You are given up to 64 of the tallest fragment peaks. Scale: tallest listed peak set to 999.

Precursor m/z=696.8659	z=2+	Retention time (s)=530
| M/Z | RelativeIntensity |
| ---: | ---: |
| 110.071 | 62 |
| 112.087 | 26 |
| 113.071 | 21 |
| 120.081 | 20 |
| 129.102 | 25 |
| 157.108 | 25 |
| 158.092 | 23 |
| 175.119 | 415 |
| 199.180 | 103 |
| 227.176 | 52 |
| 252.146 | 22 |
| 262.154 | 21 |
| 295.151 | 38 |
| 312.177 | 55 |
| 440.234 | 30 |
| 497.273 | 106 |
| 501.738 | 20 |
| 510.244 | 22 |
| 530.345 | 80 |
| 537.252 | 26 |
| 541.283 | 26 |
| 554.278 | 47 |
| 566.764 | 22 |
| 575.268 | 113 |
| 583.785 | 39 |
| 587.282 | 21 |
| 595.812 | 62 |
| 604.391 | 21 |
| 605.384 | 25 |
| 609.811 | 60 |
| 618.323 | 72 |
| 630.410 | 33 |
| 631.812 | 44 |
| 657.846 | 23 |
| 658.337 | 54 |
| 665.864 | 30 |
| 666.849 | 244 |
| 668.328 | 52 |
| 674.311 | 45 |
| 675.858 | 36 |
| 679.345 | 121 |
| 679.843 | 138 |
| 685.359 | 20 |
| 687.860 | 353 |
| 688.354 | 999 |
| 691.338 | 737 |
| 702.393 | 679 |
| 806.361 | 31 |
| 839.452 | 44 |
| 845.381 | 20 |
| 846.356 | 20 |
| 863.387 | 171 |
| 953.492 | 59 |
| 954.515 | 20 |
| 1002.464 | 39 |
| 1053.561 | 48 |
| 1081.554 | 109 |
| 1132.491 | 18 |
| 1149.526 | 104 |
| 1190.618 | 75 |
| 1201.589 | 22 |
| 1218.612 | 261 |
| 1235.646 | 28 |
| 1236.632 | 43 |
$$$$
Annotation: y1 at 175.119 | y2 at 312.177 | y3 at 440.234 | y4 at 554.278 | y5 at 691.338 | y6 at 806.361 | y7 at 863.387 | y8^2 at 510.244 | y9^2 at 583.785 | b2 at 227.176 | b4 at 530.345 | b6 at 702.393 | b7 at 839.452 | b8 at 953.492 | b9 at 1081.554 | b9^2 at 541.283 | b10 at 1218.612 | b10^2 at 609.811 | y1-H2O at 157.108 | y1-NH3 at 158.092 | y2-NH3 at 295.151 | y4-NH3 at 537.252 | y5-NH3 at 674.311 | y7-H2O at 845.381 | y7-NH3 at 846.356 | y8-NH3 at 1002.464 | y8-NH3^2 at 501.738 | y9-NH3 at 1149.526 | y9-NH3^2 at 575.268 | y10-NH3^2 at 631.812 | b6-NH3 at 685.359 | b10-NH3 at 1201.589 | a2 at 199.180 | a9 at 1053.561 | a10 at 1190.618 | prec-H2O^2 at 687.860 | prec-NH3^2 at 688.354 | imm(H) at 110.071 | imm(R-NH3) at 112.087 | imm(F) at 120.081
Interpretation: LIFRGDHNQHR, 0.99
Elemental formula: C60H93N23O16 | Theoretical neutral mass: 1391.7171 Da | Share of listed intensity explained: 80% | Backbone bonds with an ion: 9 of 10 | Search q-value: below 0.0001 | Protein: Ribonuclease G (Amuc_0541, B2UP09) | Location: 485-495 | Species: Akkermansia muciniphila | Neutral mass: 1391.717 Da

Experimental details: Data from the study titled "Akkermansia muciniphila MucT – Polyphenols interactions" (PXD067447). Derived from Akkermansia muciniphila ATCC BAA-835. The sample: strain: MucT (ATCC BAA-835); material: cells; medium: basal medium; treatment: vehicle control; time: 21 h. The proteins underwent trypsin digestion. Measured on Orbitrap Exploris 480 (HCD).